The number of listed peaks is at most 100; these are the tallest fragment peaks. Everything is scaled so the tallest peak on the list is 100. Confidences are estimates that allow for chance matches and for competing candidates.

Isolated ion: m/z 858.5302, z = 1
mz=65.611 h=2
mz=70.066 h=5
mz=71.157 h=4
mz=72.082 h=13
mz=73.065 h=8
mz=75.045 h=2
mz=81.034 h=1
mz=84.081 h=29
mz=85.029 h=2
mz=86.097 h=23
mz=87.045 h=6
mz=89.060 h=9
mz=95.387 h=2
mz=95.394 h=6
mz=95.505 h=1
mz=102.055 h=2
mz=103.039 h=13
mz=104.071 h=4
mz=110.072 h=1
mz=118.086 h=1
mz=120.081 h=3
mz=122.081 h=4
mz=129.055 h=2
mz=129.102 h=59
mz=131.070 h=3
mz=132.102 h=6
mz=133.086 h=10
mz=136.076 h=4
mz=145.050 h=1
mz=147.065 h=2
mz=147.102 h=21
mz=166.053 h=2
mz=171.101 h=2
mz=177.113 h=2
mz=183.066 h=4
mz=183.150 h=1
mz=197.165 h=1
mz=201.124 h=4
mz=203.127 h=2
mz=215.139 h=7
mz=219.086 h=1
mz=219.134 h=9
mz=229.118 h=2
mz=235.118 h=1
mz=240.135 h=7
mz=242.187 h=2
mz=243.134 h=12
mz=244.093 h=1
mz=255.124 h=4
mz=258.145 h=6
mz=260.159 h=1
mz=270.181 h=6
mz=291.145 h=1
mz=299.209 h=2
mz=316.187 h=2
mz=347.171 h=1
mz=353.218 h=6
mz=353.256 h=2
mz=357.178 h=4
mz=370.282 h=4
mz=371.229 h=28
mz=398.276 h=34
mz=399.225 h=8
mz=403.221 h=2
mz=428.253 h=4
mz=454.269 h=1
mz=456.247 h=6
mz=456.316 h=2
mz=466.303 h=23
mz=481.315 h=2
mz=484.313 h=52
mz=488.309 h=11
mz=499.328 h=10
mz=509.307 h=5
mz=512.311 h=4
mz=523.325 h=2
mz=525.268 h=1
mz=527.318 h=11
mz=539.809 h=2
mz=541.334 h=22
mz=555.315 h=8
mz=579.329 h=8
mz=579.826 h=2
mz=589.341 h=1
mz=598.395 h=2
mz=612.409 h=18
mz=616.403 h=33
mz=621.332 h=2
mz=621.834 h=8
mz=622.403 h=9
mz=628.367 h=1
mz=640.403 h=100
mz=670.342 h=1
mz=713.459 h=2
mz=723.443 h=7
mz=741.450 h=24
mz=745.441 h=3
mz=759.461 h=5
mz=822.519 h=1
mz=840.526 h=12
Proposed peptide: LEKLGVTV (prob. 99%)
Modified residues: none
Monoisotopic mass: 857.5222 Da
Precursor error: +0.8 ppm
Explained intensity: 61%
Cleavages seen: 7 of 7
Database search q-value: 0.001
Species: Homo sapiens
Fragment matches:
118.086,y1
219.134,y2
488.309,y5
616.403,y6
745.441,y7
243.134,b2
371.229,b3
484.313,b4
541.334,b5
640.403,b6
741.450,b7
201.124,y2-H2O
598.395,y6-H2O
466.303,b4-H2O
523.325,b5-H2O
723.443,b7-H2O
215.139,a2
456.316,a4
612.409,a6
713.459,a7
840.526,precursor-H2O
240.135,internal EK-H2O
242.187,internal KL
258.145,internal EK
270.181,internal LGV
299.209,internal KLG
398.276,internal KLGV
428.253,internal EKLG
72.082,V immonium
84.081,K-NH3 immonium
86.097,L/I immonium
102.055,E immonium

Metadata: Organism of origin: Homo sapiens. Conditions of this sample: strain: HMy2.C1R transfected with HLA-B*40:02; material: B lymphoblastoid cells; extract: HLA class I-bound peptides (W6/32 immunoaffinity, acid elution). The peptides went into the measurement without being digested by a protease. Spectra were acquired by HCD fragmentation; the instrument was Q Exactive.